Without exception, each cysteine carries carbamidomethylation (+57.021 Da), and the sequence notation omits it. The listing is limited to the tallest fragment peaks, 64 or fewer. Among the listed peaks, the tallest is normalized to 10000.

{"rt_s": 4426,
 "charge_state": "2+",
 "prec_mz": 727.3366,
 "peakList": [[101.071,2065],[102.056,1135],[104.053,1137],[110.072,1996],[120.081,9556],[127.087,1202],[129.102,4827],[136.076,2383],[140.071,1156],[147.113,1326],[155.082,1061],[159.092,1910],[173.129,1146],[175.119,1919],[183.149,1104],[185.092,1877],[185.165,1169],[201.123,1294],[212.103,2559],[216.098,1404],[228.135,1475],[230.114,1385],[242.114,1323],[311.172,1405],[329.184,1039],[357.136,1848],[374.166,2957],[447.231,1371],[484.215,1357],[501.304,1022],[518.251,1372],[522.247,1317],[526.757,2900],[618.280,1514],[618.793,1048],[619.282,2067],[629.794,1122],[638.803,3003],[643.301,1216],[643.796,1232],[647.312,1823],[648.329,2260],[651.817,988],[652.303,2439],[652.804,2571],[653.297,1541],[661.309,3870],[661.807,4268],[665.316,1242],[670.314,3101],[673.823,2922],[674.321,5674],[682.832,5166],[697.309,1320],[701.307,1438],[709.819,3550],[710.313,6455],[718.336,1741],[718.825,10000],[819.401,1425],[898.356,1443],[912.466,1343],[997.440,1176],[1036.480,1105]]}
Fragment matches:
374.166 y4
898.356 y8
997.440 y9
230.114 b2
329.184 b3
357.136 y4-NH3
212.103 b2-H2O
311.172 b3-H2O
101.071 a1
718.336 p-H2O^2+
718.825 p-NH3^2+
242.114 internal PGS
120.081 immonium F
Best hit: QTVQVFEPLPGSN with a calcium ion in place of two protons (+37.947 Da) (unlocalised) (0.25)
Precursor neutral mass: 1452.659 Da

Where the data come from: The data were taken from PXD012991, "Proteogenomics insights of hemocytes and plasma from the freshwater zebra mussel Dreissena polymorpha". The biological material was derived from Dreissena polymorpha. Proteins were subjected to digestion with trypsin. Recorded on Q Exactive.